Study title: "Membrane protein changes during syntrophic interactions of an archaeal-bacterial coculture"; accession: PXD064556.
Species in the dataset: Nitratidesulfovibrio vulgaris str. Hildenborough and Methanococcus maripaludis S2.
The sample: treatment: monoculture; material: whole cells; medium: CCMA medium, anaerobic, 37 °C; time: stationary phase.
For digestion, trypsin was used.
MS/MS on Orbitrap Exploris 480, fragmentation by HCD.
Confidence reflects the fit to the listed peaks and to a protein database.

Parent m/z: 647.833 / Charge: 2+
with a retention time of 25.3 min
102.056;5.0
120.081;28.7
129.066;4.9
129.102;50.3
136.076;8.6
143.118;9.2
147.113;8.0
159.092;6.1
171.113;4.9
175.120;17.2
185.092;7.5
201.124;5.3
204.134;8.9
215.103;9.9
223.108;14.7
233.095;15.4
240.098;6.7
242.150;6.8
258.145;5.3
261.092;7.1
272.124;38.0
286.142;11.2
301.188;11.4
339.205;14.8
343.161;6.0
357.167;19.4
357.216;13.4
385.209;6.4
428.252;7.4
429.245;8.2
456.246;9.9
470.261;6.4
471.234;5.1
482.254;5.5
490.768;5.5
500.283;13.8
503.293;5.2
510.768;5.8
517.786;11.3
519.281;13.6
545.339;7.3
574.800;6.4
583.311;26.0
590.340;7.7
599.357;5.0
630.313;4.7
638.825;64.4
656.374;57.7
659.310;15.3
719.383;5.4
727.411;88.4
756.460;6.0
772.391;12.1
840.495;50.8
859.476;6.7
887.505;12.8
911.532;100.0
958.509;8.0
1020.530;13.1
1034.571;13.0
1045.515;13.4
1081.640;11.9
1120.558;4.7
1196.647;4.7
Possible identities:
1. EMFDNIKNVGK (prob. 0.99)
PTMs: none
Chemical formula: C56H91N15O18S
Bond coverage: 6 of 10
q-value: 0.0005
Protein: 2-amino-3,7-dideoxy-D-threo-hept-6-ulosonate synthase (aroA', Q6LZE3)
Protein's organism: Methanococcus maripaludis
Measured neutral mass: 1293.651 Da
Residues the ladder does not order: D4-I6, K7-V9
Ions assigned: 638.83 = prec-H2O++, 129.10 = y1-H2O+, 120.08 = imm. F, 583.31 = y10++, 233.10 = a2+, 1034.57 = y9+, 887.51 = y8+, 517.79 = y9++, 204.13 = y2+, 147.11 = y1+, 545.34 = y5+, 261.09 = b2+, 574.80 = y10-NH3++, 343.16 = int DNI, 102.06 = a1+
Likely interfering peptide: VDGIAIAGVAQGPK (2+), giving 215.10 = b2+, 272.12 = b3+, 301.19 = y3+, 385.21 = b4+, 429.25 = y4+, 456.25 = b5+, 500.28 = y5+, 599.36 = y6+, 656.37 = y7+, 727.41 = y8+, 840.50 = y9+, 911.53 = y10+, 1081.64 = y12+